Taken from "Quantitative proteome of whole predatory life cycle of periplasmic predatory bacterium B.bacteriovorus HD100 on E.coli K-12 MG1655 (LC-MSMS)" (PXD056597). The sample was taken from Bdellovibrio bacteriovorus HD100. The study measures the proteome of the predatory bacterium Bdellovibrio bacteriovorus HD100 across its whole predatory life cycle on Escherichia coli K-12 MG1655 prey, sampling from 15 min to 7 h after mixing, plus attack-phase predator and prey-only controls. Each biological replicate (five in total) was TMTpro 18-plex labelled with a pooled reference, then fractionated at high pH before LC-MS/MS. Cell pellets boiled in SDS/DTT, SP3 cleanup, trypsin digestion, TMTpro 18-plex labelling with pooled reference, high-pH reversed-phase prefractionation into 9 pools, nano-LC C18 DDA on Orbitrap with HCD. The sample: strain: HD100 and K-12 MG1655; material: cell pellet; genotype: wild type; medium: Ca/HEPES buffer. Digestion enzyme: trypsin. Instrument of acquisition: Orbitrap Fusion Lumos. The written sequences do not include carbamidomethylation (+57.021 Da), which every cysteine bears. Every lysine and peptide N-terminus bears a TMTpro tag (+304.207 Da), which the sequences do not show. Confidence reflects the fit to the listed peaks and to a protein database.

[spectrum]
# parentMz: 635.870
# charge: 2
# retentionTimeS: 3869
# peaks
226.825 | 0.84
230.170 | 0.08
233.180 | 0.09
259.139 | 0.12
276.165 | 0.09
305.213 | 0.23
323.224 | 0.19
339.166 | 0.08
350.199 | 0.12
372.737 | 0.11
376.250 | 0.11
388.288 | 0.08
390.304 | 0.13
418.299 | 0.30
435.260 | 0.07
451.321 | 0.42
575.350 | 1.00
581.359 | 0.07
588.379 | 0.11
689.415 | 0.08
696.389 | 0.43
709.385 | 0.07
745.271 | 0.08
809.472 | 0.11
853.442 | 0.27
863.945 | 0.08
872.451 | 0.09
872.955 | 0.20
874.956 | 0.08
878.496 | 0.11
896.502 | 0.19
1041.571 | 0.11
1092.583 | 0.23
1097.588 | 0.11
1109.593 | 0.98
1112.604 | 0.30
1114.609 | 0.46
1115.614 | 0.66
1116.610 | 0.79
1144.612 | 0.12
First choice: IYDLSVTR
Chance of being right: 99%
Explained intensity: 31%
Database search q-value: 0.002
Protein match: TPR-domain containing protein (Bd0126, Q6MRG0)
Measured neutral mass: 1269.725 Da
Residues whose order the peaks leave open: T7-R8
Peak labels: 259.139: y2-NH3, 276.165: y2, 305.213: intact tag, 390.304: a1, 418.299: b1, 575.350: y5, 581.359: b2, 696.389: b3, 809.472: b4, 853.442: y7, 878.496: b5-H2O, 896.502: b5